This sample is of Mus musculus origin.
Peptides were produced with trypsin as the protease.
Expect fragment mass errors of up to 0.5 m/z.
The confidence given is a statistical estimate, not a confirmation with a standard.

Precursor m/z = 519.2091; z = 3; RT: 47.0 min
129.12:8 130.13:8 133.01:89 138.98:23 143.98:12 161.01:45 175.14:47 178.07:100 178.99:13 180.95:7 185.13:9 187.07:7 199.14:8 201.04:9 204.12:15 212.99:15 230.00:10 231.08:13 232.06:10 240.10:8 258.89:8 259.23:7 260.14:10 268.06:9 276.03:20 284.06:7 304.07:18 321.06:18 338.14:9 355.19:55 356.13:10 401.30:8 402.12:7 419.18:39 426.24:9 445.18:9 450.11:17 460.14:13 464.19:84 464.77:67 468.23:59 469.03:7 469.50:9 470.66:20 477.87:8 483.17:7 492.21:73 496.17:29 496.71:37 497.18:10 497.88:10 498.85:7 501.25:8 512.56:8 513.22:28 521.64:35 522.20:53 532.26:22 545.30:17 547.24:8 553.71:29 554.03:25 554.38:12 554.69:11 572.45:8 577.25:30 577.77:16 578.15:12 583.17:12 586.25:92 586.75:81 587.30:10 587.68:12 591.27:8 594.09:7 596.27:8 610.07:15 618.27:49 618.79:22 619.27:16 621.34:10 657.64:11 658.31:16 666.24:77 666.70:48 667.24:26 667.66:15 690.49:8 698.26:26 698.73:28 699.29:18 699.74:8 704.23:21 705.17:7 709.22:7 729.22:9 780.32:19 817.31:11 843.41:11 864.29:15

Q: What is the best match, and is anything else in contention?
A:
  C(cam)C(cam)EDGMRDIPM(ox)R: confident, 98%

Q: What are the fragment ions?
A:
* 133.01 = a1
* 175.14 = y1
* 321.06 = b2
* 401.30 = y3-H2O
* 419.18 = y3
* 450.11 = b3
* 468.23 = y7²⁺
* 496.71 = y8²⁺
* 532.26 = y4
* 547.24 = b4-H2O
* 553.71 = y9²⁺
* 698.26 = y11²⁺

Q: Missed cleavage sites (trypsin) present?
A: 1, on the C-terminal side of R7.

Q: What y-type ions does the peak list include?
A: y1, y3, y4, y7, y8, y9 and y11.

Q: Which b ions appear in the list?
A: b2 and b3.

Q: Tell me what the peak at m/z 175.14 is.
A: The identity of the m/z 175.14 peak is y1: the last residue (R), charge 1+.